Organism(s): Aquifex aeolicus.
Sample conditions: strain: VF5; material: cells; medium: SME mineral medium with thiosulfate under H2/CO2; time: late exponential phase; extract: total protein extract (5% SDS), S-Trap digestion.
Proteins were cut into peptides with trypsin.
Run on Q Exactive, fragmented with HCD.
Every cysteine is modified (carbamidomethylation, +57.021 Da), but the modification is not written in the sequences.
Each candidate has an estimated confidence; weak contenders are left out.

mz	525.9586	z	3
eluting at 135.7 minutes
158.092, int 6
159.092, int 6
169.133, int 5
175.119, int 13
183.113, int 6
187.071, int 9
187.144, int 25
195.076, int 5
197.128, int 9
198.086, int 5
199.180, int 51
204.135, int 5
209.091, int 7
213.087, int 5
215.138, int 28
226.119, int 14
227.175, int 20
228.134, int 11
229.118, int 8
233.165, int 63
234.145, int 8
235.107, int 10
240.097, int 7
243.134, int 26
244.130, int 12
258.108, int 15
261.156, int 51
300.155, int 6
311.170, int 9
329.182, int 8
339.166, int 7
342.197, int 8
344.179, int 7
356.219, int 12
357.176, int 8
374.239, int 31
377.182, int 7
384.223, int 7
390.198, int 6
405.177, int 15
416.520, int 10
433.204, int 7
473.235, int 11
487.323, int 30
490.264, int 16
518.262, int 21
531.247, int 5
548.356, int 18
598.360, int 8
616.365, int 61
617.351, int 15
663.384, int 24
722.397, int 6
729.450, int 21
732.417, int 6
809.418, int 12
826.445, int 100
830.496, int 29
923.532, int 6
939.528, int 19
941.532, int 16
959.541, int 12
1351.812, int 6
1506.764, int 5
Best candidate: FIEGAVETLELLNK
Probability: 0.99
Mods: none | Chemical formula: C72H118N16O23 | Theoretical neutral mass: 1574.8556 Da | Intensity explained: 43% | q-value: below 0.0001 | Protein match: Sulfur oxygenase reductase (sor, O66762) | Protein positions: 195-208 | Species: Aquifex aeolicus | Precursor neutral mass: 1574.854 Da
Identified fragments: 228.134: int GAV, 233.165: a(2)+, 240.097: int EGA-H2O, 244.130: y(2)-NH3+, 258.108: int EGA, 261.156: b(2)+, 300.155: int IEG, 344.179: int ETL, 356.219: y(6)-H2O++, 357.176: int EGAV, 374.239: y(3)+, 390.198: b(3)+, 487.323: y(4)+, 490.264: a(5)+, 518.262: b(5)+, 598.360: y(5)-H2O+, 616.365: y(5)+, 729.450: y(6)+, 830.496: y(7)+, 941.532: y(8)-H2O+, 959.541: y(8)+